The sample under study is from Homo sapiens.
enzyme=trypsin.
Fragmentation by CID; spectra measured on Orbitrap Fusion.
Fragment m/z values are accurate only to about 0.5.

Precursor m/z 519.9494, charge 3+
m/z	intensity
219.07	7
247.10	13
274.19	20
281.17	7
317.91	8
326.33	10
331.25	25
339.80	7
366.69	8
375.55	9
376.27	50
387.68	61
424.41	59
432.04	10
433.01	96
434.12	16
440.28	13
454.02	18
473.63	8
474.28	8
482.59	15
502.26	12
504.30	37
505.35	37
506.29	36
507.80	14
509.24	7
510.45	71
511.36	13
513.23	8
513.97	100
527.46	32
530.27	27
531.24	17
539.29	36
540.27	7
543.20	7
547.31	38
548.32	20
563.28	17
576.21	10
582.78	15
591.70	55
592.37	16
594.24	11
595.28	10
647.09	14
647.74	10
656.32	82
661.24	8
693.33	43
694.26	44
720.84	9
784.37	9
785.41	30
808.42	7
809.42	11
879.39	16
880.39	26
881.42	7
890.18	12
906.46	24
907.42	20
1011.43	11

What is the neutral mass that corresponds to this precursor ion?
1556.826 Da = 3 × (m/z − 1.00728).

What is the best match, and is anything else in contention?
(tmt)-FGMNVTSSEK(tmt), 98%

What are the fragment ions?
376.27 y1, 592.37 y3, 563.28 y8^2, 527.46 b8^2, 547.31 b3-18, 440.28 y6^2 or b6^2, 591.70 b9^2 or y9^2, 661.24 b4-18 or y4-18, 879.39 b6 or y6, 513.97 parent-18^3

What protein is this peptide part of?
Phosphatidylinositol-3,5-bisphosphate 3-phosphatase MTMR14 (MTMR14, Q8NCE2), residues 223 to 232.

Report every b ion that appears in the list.
b8.